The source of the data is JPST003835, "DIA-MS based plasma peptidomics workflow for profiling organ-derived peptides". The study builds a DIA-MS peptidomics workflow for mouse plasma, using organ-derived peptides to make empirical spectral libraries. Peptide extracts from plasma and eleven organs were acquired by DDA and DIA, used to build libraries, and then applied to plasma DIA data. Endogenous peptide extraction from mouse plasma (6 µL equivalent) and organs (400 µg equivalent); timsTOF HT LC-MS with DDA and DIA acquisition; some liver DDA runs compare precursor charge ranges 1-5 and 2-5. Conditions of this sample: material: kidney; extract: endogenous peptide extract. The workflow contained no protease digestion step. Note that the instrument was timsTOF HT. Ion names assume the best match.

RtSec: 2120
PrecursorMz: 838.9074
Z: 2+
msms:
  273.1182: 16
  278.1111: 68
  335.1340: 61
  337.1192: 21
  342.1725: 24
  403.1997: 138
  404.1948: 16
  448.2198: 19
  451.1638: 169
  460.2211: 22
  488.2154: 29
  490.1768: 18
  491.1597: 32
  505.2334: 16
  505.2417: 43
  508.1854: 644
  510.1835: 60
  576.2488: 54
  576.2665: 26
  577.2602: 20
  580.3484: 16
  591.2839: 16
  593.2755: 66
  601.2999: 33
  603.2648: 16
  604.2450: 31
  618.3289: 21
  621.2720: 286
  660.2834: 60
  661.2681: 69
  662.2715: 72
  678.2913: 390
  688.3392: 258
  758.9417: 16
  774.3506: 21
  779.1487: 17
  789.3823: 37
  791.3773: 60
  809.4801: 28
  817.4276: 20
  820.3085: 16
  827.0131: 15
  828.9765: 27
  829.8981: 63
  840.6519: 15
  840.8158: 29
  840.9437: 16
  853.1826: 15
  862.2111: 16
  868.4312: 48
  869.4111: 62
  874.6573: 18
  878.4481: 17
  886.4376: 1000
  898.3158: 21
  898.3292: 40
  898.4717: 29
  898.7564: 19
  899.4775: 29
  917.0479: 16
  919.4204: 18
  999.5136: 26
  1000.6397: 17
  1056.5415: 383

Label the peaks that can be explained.
591.2839: y(6)
688.3392: y(7) +P
789.3823: y(8) +T
886.4376: y(9) +P
999.5136: y(10) +L
1056.5415: y(11) +G
337.1192: b(2) +[Acetyl]-MY
451.1638: b(3) +N
508.1854: b(4) +G
621.2720: b(5) +I
678.2913: b(6) +G
791.3773: b(7) +L
273.1182: y(3)-H2O
868.4312: y(9)-H2O
869.4111: y(9)-NH3
490.1768: b(4)-H2O
491.1597: b(4)-NH3
603.2648: b(5)-H2O
604.2450: b(5)-NH3
660.2834: b(6)-H2O
661.2681: b(6)-NH3
774.3506: b(7)-NH3
593.2755: a(5)
829.8981: parent-H2O^2+
278.1111: int. YN
335.1340: int. YNG
448.2198: int. YNGI

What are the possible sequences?
[Acetyl]-MYNGIGLPTPRGSGTN
How sure: confident, 99%
Not ruled out: -

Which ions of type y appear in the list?
y6, y7, y8, y9, y10 and y11.

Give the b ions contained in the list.
b2, b3, b4, b5, b6 and b7.

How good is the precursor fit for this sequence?
A theoretical m/z of 838.9067 puts the error at +0.9 ppm.